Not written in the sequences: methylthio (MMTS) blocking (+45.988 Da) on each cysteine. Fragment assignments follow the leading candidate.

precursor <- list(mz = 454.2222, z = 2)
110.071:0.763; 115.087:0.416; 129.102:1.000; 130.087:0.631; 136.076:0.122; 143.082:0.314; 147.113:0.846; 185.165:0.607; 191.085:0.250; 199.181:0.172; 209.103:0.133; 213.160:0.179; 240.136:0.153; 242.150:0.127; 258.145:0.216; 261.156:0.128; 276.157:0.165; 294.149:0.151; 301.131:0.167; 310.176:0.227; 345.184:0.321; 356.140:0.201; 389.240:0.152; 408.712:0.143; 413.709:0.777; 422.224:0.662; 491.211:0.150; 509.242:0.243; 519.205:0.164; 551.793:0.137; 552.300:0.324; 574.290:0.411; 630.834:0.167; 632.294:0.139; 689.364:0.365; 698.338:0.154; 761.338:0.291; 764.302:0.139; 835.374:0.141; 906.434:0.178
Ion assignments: 147.113 [y1 +K]; 276.157 [y2 +E]; 389.240 [y3 +L]; 552.300 [y4 +Y]; 689.364 [y5 +H]; 345.184 [y5++]; 356.140 [b3 +M(+15.99)AH]; 519.205 [b4 +Y]; 632.294 [b5 +L]; 761.338 [b6 +E]; 129.102 [y1-H2O]; 130.087 [y1-NH3]; 258.145 [y2-H2O]; 191.085 [a2]; 491.211 [a4]; 422.224 [precursor-CH4SO++]; 209.103 [internal AH]; 301.131 [internal HY]; 110.071 [Imm-H]; 136.076 [Imm-Y]
Best match: M(+15.99)AHYLEK
Confidence: near certain, 99%
Calculated monoisotopic mass: 906.4269 Da
Mass error: +3.2 ppm
Backbone bonds with an ion: 5 of 6
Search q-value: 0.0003
Source protein: Carnitine O-acetyltransferase (Crat, Q704S8)
Residues: 603-609
Species: Rattus norvegicus
Stretches of unproven order: M1-A2

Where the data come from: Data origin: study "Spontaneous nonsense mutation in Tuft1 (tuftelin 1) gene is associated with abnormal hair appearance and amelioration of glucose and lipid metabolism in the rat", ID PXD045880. Sampled organism(s): Rattus norvegicus. Conditions of this sample: strain: BXH6 recombinant inbred; material: liver; genotype: Tuft1 nonsense mutant. Enzyme: trypsin. Fragment spectra were generated by HCD and measured on Orbitrap Exploris 480.